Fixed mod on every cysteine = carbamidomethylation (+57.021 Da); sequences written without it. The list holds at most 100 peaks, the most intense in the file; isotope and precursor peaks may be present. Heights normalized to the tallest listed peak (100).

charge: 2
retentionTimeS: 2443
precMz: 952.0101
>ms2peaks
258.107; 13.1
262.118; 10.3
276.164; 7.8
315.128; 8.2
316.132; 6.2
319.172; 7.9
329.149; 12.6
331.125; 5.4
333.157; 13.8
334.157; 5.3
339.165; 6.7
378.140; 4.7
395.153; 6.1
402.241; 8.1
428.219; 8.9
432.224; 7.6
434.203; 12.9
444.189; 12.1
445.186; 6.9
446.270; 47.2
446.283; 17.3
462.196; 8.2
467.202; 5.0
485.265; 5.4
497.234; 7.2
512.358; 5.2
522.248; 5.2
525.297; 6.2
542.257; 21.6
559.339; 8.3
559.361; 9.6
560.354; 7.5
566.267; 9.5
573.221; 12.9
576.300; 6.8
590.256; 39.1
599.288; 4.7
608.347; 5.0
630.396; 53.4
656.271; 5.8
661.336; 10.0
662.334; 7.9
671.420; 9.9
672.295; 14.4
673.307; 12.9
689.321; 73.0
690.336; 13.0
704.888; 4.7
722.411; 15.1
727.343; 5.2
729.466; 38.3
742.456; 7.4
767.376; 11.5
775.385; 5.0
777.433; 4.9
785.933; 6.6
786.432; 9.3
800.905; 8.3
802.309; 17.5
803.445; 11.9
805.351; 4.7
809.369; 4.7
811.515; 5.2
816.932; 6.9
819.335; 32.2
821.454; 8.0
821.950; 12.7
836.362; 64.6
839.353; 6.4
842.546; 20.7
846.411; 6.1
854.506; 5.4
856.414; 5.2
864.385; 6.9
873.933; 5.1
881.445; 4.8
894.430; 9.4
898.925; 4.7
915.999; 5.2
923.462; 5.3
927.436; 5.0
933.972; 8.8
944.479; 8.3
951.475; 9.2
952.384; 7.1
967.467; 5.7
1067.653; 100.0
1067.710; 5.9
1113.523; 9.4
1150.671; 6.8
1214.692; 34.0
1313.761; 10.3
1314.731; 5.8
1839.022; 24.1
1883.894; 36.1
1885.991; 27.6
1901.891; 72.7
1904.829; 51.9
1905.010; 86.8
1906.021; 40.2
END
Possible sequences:
- FNAEQVM(+15.99)PQIVALGITR - 99%
Bond coverage: 12 of 16; Source protein: Organic solvent resistance transport system permease (CCNA_03809, A0A0H3CEF2); Location: 90-106; Protein's organism: Caulobacter vibrioides; Neutral mass: 1902.006 Da; Residues whose order the peaks leave open: F1-N2, P8-Q9, G14-I15, T16-R17
Peak assignments:
y2 276.16
y4 446.27
y5 559.36
y6 630.40
y7 729.47
y8 842.55
y10 1067.65
y11 1214.69
y12 1313.76
y14 2+ 785.93
y15 2+ 821.45
b2 262.12
b3 333.16
b4 462.20
b5 590.26
b6 689.32
b7 836.36
y14-NH3 2+ 777.43
b4-H2O 444.19
b5-NH3 573.22
b6-NH3 672.30
b7-NH3 819.34
a4 434.20
internal EQ 258.11
internal NAE 315.13
b3 isotope 334.16
y14 2+ isotope 786.43
y15 2+ isotope 821.95

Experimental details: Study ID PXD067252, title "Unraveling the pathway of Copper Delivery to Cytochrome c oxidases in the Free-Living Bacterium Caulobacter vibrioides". The sample is from Caulobacter vibrioides NA1000. Conditions of this sample: strain: NA1000; material: whole cells. Peptides were generated by digestion with trypsin. Instrument = timsTOF Pro.